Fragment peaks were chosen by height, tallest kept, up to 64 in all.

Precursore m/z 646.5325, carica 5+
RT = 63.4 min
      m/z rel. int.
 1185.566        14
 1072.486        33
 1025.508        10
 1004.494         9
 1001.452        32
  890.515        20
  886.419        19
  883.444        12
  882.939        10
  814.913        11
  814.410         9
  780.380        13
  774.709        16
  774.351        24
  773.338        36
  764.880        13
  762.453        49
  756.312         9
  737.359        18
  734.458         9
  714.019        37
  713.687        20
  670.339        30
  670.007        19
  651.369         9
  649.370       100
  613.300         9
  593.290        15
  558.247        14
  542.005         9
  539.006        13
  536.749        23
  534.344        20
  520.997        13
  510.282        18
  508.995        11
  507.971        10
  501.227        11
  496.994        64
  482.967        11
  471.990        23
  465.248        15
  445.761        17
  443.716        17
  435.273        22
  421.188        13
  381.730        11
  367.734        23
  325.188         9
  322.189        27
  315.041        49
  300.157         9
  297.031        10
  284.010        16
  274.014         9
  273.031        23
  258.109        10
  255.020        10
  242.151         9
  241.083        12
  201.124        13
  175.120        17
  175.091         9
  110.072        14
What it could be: {"ALHLVDIQEAMATAHVTEILADIQSHMDR": 0.99}
PTMs: none
Monoisotopic mass: 3227.6067 Da
Mass error: +6.0 ppm
Protein's organism: Homo sapiens
Neutral mass: 3227.626 Da
Stretches of unproven order: A1-H3, A12-A14, T17-I19, Q24-S25, M27-D28
Peak identities: {"b6": 649.370, "b7": 762.453, "y19^3 M+1": 714.019, "y6": 773.338, "y9": 1072.486, "y8": 1001.452, "y18^3 M+1": 670.339, "b3": 322.189, "y9^2": 536.749, "b4": 435.273, "b8": 890.515, "b5": 534.344, "y19^3": 713.687, "y7": 886.419, "y18^3": 670.007, "b9^2": 510.282, "y20^3": 737.359, "y1": 175.120, "b8^2": 445.761, "y7^2": 443.716, "y10^2": 593.290, "HLVD internal": 465.248, "imm. H": 110.072, "y10": 1185.566, "y4": 558.247, "y13^2": 764.880, "VT internal": 201.124, "y3": 421.188, "y21^3": 780.380, "y15^2 M+1": 883.444, "y14^2 M+1": 814.913, "y8^2": 501.227, "b7^2": 381.730, "QE internal": 258.109, "y15^2": 882.939, "y14^2": 814.410, "b6^2": 325.188, "y6-NH3": 756.312, "IQ internal": 242.151, "y18^2": 1004.494, "a7": 734.458, "LAD internal": 300.157}

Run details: Organism(s): Homo sapiens. Protease: trypsin. How were the ions fragmented? By HCD.